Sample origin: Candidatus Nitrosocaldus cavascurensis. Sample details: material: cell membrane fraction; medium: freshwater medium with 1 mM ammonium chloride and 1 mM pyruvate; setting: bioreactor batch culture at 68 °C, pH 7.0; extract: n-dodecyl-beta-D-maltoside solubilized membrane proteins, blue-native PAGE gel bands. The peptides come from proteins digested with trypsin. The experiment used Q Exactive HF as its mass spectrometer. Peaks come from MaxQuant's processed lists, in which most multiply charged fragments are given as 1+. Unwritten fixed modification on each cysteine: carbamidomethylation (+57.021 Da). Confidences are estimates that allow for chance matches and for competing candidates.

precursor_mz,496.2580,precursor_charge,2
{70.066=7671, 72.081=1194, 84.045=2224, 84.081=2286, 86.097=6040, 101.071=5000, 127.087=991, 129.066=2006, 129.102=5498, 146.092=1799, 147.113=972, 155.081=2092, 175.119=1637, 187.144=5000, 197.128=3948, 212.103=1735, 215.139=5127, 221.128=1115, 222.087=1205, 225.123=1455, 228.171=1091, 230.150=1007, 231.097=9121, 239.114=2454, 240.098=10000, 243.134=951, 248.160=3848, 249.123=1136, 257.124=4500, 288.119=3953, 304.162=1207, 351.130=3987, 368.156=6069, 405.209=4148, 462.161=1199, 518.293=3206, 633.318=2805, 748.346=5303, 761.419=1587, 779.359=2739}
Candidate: VKIEYAGPD
Conf.: less likely
Next best: none close
Ion assignments:
70.066  immonium P
72.081  immonium V
84.045  immonium E-H2O
84.081  immonium K-NH3
86.097  immonium L/I
228.171  b2
231.097  y2
288.119  y3
761.419  b7